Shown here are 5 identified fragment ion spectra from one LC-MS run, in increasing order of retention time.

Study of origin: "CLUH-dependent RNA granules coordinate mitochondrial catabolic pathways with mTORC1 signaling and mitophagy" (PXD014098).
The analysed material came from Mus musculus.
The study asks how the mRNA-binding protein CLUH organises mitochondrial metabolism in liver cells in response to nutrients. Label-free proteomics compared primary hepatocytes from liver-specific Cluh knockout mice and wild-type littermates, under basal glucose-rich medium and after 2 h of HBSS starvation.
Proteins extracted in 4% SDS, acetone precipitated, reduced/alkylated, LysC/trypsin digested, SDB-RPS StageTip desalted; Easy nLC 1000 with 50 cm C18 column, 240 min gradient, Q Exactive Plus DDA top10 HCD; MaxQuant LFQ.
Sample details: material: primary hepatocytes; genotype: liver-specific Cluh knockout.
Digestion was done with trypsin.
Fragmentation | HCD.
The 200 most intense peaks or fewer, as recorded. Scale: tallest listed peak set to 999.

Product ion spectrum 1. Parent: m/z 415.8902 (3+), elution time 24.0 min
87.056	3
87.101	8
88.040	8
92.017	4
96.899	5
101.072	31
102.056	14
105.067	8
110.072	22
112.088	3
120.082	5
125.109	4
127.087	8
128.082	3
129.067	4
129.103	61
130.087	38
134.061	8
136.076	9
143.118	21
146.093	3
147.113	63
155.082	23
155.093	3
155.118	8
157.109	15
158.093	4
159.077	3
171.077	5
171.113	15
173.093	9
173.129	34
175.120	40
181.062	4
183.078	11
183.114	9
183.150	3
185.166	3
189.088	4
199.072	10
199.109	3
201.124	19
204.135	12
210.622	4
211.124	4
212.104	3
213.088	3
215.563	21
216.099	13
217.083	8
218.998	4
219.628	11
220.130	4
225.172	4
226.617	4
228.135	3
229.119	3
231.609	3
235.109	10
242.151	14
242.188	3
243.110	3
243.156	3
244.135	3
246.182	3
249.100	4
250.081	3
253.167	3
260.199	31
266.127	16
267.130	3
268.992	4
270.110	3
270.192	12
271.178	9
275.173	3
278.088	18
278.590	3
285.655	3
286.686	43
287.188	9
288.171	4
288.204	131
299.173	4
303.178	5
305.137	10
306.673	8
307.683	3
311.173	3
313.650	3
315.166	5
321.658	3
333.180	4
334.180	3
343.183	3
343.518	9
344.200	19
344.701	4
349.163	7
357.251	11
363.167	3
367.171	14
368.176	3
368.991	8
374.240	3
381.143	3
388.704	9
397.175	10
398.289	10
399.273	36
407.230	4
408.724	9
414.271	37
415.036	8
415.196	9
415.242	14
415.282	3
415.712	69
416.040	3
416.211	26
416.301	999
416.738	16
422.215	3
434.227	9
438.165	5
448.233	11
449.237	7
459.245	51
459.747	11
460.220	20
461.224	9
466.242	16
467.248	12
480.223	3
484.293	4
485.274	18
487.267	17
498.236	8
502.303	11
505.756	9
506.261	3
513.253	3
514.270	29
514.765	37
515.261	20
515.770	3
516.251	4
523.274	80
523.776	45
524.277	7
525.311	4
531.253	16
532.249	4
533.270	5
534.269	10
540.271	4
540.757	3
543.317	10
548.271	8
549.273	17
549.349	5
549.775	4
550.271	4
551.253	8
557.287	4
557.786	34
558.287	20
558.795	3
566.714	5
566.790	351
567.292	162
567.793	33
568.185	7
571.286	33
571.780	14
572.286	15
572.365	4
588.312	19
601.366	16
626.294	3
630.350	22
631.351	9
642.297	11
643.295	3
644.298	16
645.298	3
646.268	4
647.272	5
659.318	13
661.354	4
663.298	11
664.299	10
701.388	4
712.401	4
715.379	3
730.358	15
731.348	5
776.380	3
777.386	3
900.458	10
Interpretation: LSQTEDRQLR
Estimated confidence: confident, 99%
Competing matches: none
PTMs: none; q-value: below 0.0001; Order not shown by the fragments: R7-Q8
What each peak is: immonium D = 88.04, immonium Q = 101.07, immonium E = 102.06, immonium R-NH3 = 112.09, y1-H2O = 157.11, y1-NH3 = 158.09, a2 = 173.13, y1 = 175.12, b2-H2O = 183.11, b2 = 201.12, internal SQ = 216.10, internal QL = 242.15, internal QL M+1 = 243.16, y2-H2O = 270.19, y2-NH3 = 271.18, y4++ = 286.69, y4++ M+1 = 287.19, y2 = 288.20, b3-H2O = 311.17, y5++ = 344.20, y5++ M+1 = 344.70, y6++ = 408.72, y7++ = 459.25, y7++ M+1 = 459.75, y8-H2O++ = 514.27, y8-NH3++ = 514.77, y8++ = 523.27, y8++ M+1 = 523.78, y8++ M+2 = 524.28, y9-H2O++ = 557.79, y9-H2O++ M+1 = 558.29, y9++ = 566.79, y9++ M+1 = 567.29, y9++ M+2 = 567.79, y4 = 572.37, y7-NH3 = 900.46
Probably mixed in: HQTVLDNTEGK (3+, m/z 414.54): y1 = 147.11, y2 = 204.14, b2 = 266.13, y3 = 333.18, b3 = 367.17, y4 = 434.23, b4 = 466.24, y5 = 548.27, y6 = 663.30, y7 = 776.38

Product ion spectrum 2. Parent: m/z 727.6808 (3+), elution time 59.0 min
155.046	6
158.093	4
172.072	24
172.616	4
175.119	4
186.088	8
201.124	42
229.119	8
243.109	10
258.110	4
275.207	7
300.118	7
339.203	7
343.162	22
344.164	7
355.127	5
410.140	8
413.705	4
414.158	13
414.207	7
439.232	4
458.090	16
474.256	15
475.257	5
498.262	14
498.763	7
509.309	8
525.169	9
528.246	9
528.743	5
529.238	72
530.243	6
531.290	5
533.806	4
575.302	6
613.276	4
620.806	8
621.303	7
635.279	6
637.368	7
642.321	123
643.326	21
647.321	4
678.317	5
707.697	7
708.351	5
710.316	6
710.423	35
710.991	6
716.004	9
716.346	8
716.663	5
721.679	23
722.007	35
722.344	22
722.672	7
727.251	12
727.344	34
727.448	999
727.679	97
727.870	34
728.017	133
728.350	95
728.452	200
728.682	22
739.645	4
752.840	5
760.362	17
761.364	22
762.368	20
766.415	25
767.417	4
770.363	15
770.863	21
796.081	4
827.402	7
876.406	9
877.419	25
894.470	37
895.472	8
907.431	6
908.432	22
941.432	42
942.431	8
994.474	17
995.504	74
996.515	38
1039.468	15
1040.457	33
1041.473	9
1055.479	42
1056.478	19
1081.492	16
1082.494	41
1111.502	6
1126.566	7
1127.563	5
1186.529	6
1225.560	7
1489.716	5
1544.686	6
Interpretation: AREGDIPSDNMTQEQSFKK
Estimated confidence: confident, 99%
Competing matches: none
PTMs: none; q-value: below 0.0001; Order not shown by the fragments: A1-G4, P7-S8, S16-F17
What each peak is: internal DI-CO = 201.12, internal DI = 229.12, internal QE = 258.11, y2 = 275.21, internal PSD = 300.12, b8++ = 413.71, b4 = 414.21, y7-NH3++ = 439.23, y8++ = 498.26, y8++ M+1 = 498.76, y4 = 509.31, b10++ = 528.25, b10++ M+1 = 528.74, b5 = 529.24, b5 M+1 = 530.24, y10++ = 620.81, y10++ M+1 = 621.30, b12-H2O++ = 635.28, y5 = 637.37, b6 = 642.32, b6 M+1 = 643.33, y11++ = 678.32, parent-H2O+++ = 721.68, parent-NH3+++ = 722.01, parent-NH3+++ M+1 = 722.34, parent-NH3+++ M+2 = 722.67, parent+++ = 727.68, parent+++ M+1 = 728.02, parent+++ M+2 = 728.35, parent+++ M+3 = 728.68, y13-H2O++ = 761.36, y6 = 766.42, y6 M+1 = 767.42, y13++ = 770.36, y13++ M+1 = 770.86, y7 = 894.47, y7 M+1 = 895.47, b9 = 941.43, b9 M+1 = 942.43, y8 = 995.50, y8 M+1 = 996.52, b10 = 1055.48, b10 M+1 = 1056.48, y9 = 1126.57, y9 M+1 = 1127.56, b11 = 1186.53, b14 = 1544.69
Probably mixed in: GNAESSFNDENLR (2+, m/z 726.82): b2 = 172.07, y1 = 175.12, b3 = 243.11, y4 = 531.29, y6 = 760.36, y7 = 907.43, y9 = 1081.49

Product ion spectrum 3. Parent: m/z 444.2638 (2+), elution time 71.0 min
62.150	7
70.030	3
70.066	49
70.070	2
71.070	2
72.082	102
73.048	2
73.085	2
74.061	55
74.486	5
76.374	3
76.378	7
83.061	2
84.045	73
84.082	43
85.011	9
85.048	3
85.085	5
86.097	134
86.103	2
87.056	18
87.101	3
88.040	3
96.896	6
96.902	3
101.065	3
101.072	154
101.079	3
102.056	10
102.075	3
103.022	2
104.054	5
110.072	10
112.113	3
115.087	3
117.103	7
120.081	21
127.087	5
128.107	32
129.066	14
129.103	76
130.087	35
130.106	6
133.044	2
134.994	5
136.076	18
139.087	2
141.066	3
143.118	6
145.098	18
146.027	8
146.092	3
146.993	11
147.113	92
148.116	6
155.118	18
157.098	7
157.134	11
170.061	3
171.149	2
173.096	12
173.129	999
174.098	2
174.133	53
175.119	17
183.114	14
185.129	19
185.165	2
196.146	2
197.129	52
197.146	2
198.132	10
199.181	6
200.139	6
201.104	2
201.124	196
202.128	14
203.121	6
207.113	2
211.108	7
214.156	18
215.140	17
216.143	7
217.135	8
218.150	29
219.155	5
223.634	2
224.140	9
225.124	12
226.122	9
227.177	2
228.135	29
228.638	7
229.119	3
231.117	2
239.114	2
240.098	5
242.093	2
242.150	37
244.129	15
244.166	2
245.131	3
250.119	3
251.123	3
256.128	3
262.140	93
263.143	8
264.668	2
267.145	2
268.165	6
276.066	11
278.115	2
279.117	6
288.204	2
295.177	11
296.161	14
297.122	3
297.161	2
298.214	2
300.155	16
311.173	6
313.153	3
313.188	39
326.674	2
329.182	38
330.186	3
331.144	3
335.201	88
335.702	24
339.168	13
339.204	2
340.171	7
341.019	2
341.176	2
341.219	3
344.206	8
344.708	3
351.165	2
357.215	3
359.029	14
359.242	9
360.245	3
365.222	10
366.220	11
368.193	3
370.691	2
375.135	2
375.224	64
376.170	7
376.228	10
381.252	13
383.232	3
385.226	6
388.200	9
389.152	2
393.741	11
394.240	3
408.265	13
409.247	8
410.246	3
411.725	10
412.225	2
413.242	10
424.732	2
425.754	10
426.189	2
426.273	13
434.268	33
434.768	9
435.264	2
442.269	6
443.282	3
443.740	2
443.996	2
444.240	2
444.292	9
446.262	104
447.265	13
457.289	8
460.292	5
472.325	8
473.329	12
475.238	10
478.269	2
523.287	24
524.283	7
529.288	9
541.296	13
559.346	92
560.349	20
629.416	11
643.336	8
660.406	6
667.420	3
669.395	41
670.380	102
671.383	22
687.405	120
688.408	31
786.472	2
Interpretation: TVQLALDK
Estimated confidence: confident, 99%
Competing matches: none
PTMs: none; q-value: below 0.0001; Order not shown by the fragments: none
What each peak is: immonium V = 72.08, immonium V M+1 = 73.09, a1 = 74.06, immonium Q-NH3 = 84.05, immonium K-NH3 = 84.08, immonium Q-NH3 M+1 = 85.05, immonium K-NH3 M+1 = 85.09, immonium L/I = 86.10, immonium L/I M+1 = 87.10, immonium D = 88.04, immonium Q = 101.07, immonium Q M+1 = 102.08, y1-H2O = 129.10, y1-NH3 = 130.09, y1-H2O M+1 = 130.11, y1 = 147.11, y1 M+1 = 148.12, internal LA-CO = 157.13, a2 = 173.13, a2 M+1 = 174.13, b2-H2O = 183.11, internal LA = 185.13, internal VQ-CO = 200.14, b2 = 201.12, b2 M+1 = 202.13, internal QL-CO = 214.16, y4++ = 223.63, internal VQ = 228.14, internal LD = 229.12, internal QL = 242.15, y2-H2O = 244.13, y2-H2O M+1 = 245.13, y2 = 262.14, y2 M+1 = 263.14, internal LAL = 298.21, internal ALD = 300.16, b3-H2O = 311.17, internal QLA = 313.19, b3 = 329.18, b3 M+1 = 330.19, y6-H2O++ = 335.20, y6-H2O++ M+1 = 335.70, internal VQL = 341.22, y6++ = 344.21, y6++ M+1 = 344.71, y3-H2O = 357.22, y3 = 375.22, y3 M+1 = 376.23, y7-NH3++ = 385.23, y7++ = 393.74, y7++ M+1 = 394.24, internal LALD = 413.24, internal QLAL = 426.27, parent-H2O++ = 435.26, b4 = 442.27, y4 = 446.26, y4 M+1 = 447.27, y5 = 559.35, y5 M+1 = 560.35, y6-H2O = 669.40, y6-NH3 = 670.38, y6-NH3 M+1 = 671.38, y6 = 687.41, y6 M+1 = 688.41, y7 = 786.47

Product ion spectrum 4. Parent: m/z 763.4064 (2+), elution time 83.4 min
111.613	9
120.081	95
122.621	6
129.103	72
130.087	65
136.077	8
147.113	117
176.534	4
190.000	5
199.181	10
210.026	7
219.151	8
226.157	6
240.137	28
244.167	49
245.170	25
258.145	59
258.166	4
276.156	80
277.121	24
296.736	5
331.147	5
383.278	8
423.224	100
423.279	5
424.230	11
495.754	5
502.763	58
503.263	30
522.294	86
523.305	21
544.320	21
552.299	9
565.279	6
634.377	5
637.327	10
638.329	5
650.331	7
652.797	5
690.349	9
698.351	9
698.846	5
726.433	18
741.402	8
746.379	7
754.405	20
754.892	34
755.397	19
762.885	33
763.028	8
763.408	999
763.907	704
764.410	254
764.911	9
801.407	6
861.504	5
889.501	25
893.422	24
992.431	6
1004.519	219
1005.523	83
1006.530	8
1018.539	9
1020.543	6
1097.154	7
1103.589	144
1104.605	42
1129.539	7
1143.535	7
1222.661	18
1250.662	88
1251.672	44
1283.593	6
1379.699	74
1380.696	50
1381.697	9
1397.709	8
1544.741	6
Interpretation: ILRQTNYDVFEK
Estimated confidence: confident, 99%
Competing matches: none
PTMs: none; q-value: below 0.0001; Order not shown by the fragments: I1-R3, Q4-N6
What each peak is: immonium F = 120.08, y1-H2O = 129.10, y1-NH3 = 130.09, immonium Y = 136.08, y1 = 147.11, a2 = 199.18, y2-H2O = 258.15, y2 = 276.16, internal FE = 277.12, b3 = 383.28, y3 = 423.22, y3 M+1 = 424.23, b8++ = 502.76, b8++ M+1 = 503.26, y4 = 522.29, b9++ = 552.30, y5 = 637.33, y5 M+1 = 638.33, b11++ = 690.35, y11-NH3++ = 698.35, y11-NH3++ M+1 = 698.85, b6 = 726.43, parent-H2O++ = 754.41, parent-NH3++ = 754.89, parent-NH3++ M+1 = 755.40, parent++ = 763.41, parent++ M+1 = 763.91, parent++ M+2 = 764.41, parent++ M+3 = 764.91, b7 = 889.50, b8 = 1004.52, b8 M+1 = 1005.52, b8 M+2 = 1006.53, b9 = 1103.59, y9 = 1143.54, a10 = 1222.66, b10 = 1250.66, b10 M+1 = 1251.67, b11 = 1379.70, b11 M+1 = 1380.70, b11 M+2 = 1381.70

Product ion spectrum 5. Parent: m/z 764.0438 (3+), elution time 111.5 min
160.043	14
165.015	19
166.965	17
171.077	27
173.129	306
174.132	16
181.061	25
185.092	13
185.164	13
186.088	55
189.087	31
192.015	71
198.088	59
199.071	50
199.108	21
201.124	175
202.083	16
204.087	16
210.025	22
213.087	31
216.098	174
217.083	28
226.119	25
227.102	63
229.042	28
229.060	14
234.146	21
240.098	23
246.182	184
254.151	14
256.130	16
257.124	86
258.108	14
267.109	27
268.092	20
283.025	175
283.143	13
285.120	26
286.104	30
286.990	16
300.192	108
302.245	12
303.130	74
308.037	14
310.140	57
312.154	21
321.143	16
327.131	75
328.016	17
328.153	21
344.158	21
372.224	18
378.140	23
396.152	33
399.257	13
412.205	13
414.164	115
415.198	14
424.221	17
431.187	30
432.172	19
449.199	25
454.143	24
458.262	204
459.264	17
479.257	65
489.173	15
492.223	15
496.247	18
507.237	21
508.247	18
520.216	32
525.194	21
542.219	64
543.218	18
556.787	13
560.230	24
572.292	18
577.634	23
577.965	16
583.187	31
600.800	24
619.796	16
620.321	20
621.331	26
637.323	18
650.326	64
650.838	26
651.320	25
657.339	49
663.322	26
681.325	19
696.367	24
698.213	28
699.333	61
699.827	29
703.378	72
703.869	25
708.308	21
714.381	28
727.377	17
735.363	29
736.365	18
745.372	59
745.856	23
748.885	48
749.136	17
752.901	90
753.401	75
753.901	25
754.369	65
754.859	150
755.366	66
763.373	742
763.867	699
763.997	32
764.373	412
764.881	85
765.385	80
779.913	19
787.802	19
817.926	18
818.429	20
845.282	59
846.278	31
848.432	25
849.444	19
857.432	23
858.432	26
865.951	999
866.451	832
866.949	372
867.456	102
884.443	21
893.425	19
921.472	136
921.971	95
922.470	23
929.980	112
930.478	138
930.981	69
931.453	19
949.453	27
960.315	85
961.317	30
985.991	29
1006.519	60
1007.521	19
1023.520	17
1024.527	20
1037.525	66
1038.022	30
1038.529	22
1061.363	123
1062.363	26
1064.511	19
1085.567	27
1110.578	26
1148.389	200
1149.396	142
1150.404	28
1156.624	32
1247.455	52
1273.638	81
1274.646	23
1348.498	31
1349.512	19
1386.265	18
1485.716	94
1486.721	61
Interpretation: ESSQQPEVRLC[+57.0215]QLNYPDVK
Estimated confidence: confident, 99%
Competing matches: none
PTMs: carbamidomethylation on C11; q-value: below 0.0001; Order not shown by the fragments: E1-S2, S3-Q4, P6-E7, R9-L13, P16-D17, V18-K19
What each peak is: a2 = 189.09, b2-H2O = 199.07, b2 = 217.08, y2 = 246.18, internal SSQ-H2O = 285.12, b3-H2O = 286.10, internal SSQ = 303.13, internal PDV = 312.15, internal SQQ = 344.16, b4-H2O = 414.16, internal SSQQ = 431.19, b4 = 432.17, y4 = 458.26, y4 M+1 = 459.26, b5-H2O = 542.22, b5-H2O M+1 = 543.22, b5 = 560.23, y5 = 621.33, y11++ = 703.38, y6 = 735.36, y6 M+1 = 736.37, y12++ = 752.90, y12++ M+1 = 753.40, y12++ M+2 = 753.90, y14-NH3++ = 857.43, y14++ = 865.95, y14++ M+1 = 866.45, y14++ M+2 = 866.95, y14++ M+3 = 867.46, y15-NH3++ = 921.47, y15-NH3++ M+1 = 921.97, y15-NH3++ M+2 = 922.47, y15++ = 929.98, y15++ M+1 = 930.48, y15++ M+2 = 930.98, y17++ = 1037.53, y17++ M+1 = 1038.02, y17++ M+2 = 1038.53